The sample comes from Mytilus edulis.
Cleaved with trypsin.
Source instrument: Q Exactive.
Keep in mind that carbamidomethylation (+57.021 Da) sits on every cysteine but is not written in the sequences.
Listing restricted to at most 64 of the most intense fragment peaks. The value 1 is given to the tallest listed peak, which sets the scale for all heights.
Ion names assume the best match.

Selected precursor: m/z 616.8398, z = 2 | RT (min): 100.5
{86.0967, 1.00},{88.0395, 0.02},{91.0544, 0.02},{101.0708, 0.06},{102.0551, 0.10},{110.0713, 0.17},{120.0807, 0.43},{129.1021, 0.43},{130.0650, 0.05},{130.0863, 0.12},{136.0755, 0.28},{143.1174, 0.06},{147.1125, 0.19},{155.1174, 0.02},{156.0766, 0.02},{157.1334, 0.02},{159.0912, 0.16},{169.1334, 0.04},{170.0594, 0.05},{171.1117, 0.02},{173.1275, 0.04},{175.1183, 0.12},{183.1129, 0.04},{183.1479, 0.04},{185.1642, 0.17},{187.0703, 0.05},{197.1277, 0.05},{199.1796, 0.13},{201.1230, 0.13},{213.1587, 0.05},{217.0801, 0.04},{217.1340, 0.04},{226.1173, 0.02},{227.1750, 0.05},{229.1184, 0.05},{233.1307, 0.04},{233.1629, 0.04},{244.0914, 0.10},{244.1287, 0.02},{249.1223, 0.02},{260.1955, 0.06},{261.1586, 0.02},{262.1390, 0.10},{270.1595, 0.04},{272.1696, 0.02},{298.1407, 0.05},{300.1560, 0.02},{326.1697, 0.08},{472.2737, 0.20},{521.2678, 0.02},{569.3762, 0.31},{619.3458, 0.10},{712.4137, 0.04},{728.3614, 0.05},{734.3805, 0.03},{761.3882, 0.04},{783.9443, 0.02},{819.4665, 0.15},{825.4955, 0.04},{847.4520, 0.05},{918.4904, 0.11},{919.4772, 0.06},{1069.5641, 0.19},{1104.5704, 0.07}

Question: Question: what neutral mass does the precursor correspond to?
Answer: 1231.665 Da. Working: subtract the proton mass 1.00728 from the m/z, then multiply by 2.

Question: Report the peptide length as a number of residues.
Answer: 10 residues in total.

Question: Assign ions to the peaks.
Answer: y1 at 147.11, y2 at 262.14, y4 at 472.27, y5 at 619.35, y7 at 847.45, y8 at 918.49, y9 at 1104.57, b6 at 761.39, y1-18 at 129.10, y1-17 at 130.09, y2-18 at 244.13, internal-LD-28 at 201.12, internal-LD at 229.12, internal-ALD at 300.16, internal-PLD at 326.17, immonium L/I at 86.10, immonium D at 88.04, immonium F at 120.08, immonium W at 159.09

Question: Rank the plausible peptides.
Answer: KWALDFPLDK
Reliability: 99%

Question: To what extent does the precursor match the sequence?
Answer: Theory gives m/z 616.8373; the error is then +4.0 ppm.

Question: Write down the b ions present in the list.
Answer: b6.

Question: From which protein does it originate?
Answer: Uncharacterized protein (MEDL_23674, A0A8S3RLN8), residues 14 to 23.